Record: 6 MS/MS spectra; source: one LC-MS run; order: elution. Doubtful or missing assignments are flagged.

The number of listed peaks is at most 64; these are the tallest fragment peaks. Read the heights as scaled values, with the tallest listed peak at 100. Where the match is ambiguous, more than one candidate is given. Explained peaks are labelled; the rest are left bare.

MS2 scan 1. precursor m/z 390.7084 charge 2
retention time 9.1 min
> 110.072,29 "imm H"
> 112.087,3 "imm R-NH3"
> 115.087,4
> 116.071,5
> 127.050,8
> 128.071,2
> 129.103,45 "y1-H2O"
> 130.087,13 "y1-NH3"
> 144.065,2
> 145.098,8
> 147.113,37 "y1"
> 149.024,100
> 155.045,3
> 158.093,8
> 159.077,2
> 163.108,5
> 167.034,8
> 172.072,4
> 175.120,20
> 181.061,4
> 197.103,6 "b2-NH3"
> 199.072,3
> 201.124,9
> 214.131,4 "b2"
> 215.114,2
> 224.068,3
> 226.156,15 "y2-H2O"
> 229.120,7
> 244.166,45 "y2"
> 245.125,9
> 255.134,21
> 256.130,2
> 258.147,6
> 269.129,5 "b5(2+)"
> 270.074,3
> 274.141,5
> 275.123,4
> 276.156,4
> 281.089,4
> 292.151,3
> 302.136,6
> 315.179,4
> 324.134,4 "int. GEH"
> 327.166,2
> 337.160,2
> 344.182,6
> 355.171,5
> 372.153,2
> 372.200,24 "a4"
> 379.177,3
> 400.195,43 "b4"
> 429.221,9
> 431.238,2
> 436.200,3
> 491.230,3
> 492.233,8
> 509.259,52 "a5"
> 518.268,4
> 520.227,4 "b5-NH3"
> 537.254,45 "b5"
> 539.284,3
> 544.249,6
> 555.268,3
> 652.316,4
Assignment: GRGEHPK (0.95)
Bonds covered: 4 of 6

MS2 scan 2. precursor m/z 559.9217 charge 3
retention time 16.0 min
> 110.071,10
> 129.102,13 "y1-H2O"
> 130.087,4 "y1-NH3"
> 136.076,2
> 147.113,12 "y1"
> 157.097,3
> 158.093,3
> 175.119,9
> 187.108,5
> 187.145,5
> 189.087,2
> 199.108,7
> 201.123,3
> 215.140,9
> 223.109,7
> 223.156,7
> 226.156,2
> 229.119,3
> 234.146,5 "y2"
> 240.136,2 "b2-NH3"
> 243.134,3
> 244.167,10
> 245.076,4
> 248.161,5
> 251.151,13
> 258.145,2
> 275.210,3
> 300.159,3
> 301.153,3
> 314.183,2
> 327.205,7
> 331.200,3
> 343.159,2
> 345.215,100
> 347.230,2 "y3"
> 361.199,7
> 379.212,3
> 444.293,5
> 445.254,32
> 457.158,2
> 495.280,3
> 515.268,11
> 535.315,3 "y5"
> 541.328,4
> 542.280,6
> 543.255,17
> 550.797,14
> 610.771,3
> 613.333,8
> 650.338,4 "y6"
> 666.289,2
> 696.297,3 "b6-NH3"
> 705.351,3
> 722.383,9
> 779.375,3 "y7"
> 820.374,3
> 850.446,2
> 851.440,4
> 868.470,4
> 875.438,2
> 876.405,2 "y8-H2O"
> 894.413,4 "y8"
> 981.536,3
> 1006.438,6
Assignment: QKPEDDADEDSTLSK (0.90)
Bonds covered: 7 of 14

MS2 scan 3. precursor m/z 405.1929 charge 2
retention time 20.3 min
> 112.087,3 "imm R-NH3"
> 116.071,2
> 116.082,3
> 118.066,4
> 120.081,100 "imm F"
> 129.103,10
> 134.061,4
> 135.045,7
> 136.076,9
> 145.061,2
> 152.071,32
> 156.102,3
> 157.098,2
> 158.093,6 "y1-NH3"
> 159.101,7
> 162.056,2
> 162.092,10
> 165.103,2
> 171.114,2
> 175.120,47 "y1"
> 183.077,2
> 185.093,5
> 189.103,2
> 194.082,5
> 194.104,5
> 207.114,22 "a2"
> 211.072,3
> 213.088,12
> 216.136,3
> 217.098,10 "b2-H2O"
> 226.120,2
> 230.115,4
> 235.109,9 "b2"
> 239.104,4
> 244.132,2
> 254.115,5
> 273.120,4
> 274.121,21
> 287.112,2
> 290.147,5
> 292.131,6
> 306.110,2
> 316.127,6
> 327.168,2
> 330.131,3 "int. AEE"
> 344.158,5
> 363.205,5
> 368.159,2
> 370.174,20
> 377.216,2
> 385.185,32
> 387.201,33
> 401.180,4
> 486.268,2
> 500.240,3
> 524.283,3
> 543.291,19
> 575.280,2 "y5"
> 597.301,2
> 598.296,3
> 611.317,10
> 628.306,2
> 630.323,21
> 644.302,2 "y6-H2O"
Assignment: FSAEEAR (0.45)

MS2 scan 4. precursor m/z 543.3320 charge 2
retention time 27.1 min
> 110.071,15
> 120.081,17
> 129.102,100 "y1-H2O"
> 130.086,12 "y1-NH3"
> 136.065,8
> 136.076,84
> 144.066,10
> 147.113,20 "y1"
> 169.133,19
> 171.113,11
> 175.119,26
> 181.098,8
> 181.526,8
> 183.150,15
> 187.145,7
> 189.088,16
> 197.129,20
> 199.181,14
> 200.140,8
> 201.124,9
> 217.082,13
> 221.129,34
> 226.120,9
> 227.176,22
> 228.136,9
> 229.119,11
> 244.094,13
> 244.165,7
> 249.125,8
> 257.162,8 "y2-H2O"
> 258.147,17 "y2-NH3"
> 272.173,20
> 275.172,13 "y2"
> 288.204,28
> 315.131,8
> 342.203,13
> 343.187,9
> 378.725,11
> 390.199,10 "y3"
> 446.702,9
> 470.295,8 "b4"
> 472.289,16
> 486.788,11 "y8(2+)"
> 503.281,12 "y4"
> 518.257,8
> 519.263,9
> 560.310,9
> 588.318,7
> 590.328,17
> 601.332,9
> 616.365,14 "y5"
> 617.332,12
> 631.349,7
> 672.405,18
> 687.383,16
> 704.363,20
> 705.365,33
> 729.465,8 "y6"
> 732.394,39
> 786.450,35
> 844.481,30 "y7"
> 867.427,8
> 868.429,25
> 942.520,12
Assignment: IKDILIDQK (0.90)
Bonds covered: 8 of 8
Likely also present: TFNKPVPITADQAVK, 3+, precursor 543.64. Ions: 249.125 b2, 588.318 b5, 687.383 b6, 732.394 y7, 942.520 y9

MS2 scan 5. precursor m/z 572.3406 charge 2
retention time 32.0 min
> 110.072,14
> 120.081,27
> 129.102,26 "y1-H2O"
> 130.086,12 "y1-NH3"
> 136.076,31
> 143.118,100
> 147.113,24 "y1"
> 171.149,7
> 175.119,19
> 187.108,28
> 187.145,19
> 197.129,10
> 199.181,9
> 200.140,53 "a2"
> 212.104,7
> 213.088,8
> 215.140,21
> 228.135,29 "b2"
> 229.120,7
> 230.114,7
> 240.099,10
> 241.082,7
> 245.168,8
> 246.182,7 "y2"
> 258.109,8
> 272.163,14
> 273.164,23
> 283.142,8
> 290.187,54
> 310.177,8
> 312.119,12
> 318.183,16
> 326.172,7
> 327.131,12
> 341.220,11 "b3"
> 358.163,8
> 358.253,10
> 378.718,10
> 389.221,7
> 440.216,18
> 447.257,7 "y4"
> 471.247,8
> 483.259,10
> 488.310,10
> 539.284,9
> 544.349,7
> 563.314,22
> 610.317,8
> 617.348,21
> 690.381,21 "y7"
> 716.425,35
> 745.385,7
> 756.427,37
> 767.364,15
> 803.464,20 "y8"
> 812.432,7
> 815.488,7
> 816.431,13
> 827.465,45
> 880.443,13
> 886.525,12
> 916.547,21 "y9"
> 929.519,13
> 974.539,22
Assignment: NIILSGVNSVK (0.99)
Bonds covered: 6 of 10

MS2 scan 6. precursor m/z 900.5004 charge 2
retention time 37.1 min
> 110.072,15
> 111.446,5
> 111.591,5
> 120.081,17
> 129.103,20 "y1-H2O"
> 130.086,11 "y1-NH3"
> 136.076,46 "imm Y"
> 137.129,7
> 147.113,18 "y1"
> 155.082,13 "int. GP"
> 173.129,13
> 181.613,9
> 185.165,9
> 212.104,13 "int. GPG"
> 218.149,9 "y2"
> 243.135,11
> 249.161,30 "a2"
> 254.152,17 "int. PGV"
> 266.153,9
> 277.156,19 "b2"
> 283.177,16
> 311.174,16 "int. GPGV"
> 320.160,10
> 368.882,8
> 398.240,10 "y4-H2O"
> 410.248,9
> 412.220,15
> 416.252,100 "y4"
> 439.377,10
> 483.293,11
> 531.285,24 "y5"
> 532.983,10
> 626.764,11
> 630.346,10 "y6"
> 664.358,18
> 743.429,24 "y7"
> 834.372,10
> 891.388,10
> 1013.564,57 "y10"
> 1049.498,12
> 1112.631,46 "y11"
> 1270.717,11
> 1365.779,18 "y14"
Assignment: LYTGPGVVGNVLVDPTAK (0.99)
Bonds covered: 10 of 17

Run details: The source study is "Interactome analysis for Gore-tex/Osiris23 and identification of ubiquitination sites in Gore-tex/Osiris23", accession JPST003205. Sample organism: Drosophila melanogaster. S2 cells transfected with HA- or Flag-tagged Gox; RIPA lysis; immunoprecipitation with antibody magnetic beads; digestion; nanoLC C18 with LTQ-Orbitrap Velos Pro (CID, experiment 1) or Orbitrap Eclipse with Aurora column (HCD, experiments 2-3), data-dependent. For digestion, trypsin was used.